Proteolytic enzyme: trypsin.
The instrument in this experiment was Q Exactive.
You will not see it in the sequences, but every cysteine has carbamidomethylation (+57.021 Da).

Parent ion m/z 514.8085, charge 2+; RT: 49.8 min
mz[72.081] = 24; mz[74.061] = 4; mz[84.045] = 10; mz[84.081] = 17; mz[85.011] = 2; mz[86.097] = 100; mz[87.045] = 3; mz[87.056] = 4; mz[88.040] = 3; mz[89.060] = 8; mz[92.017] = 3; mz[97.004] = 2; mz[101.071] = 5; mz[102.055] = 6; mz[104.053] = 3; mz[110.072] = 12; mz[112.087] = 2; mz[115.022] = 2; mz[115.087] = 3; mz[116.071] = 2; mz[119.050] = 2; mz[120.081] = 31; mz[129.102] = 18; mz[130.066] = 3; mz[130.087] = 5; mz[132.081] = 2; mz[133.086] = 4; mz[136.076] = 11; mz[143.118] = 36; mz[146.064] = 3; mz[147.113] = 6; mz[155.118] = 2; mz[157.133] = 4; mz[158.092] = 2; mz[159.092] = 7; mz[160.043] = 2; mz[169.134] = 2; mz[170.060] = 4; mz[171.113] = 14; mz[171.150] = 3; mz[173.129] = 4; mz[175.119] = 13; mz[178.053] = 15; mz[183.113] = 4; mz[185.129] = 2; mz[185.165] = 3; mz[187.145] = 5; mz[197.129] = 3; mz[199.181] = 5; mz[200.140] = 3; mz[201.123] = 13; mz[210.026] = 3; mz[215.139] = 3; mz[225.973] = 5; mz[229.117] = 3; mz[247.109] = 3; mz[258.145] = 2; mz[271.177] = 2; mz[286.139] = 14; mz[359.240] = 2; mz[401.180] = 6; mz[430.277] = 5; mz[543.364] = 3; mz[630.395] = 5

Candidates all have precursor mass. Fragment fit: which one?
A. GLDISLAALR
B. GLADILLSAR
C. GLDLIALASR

Answer: A
Matches (b and y ions) = 7 for A, 2 for B and 4 for C.

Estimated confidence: 99%
Labelled peaks:
- 175.12: y1
- 359.24: y3
- 430.28: y4
- 543.36: y5
- 630.40: y6
- 171.11: b2
- 286.14: b3
- 158.09: y1-NH3
- 271.18: y2-NH3
- 143.12: a2
- 258.15: a3
- 86.10: L/I immonium
- 88.04: D immonium
- 112.09: R-NH3 immonium